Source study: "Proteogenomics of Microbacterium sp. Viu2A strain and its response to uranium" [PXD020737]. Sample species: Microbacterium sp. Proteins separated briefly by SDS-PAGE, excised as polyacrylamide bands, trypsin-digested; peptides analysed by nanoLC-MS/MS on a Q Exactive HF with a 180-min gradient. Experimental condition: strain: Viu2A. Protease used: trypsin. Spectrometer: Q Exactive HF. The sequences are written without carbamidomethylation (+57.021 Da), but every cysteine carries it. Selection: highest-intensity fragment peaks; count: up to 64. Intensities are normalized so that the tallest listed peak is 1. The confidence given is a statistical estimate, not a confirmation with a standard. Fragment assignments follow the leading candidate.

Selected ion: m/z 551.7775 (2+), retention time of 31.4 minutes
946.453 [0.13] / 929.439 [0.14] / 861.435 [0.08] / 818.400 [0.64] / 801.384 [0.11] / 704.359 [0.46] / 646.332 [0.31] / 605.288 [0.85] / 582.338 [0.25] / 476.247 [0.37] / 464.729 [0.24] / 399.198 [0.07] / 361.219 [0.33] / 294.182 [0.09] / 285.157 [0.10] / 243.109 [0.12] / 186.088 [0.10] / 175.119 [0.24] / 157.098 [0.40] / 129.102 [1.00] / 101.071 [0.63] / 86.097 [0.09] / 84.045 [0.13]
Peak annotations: y1 at 175.119, y3 at 361.219, y4 at 476.247, y5 at 605.288, y6 at 704.359, y7 at 818.400, y8 at 946.453, b2 at 157.098, b3 at 285.157, b4 at 399.198, y8-NH3 at 929.439, y8-H2O 2+ at 464.729, a2 at 129.102, internal-QN at 243.109, Imm-E-H2O at 84.045, Imm-Q at 101.071
Candidate: GVQNVEDSVR (firm, 99%)
Modifications: none; Elemental formula: C44H75N15O18; Calculated mass: 1101.5415 Da; Mass error: -0.9 ppm; Stretches of unproven order: G1-V2, S8-V9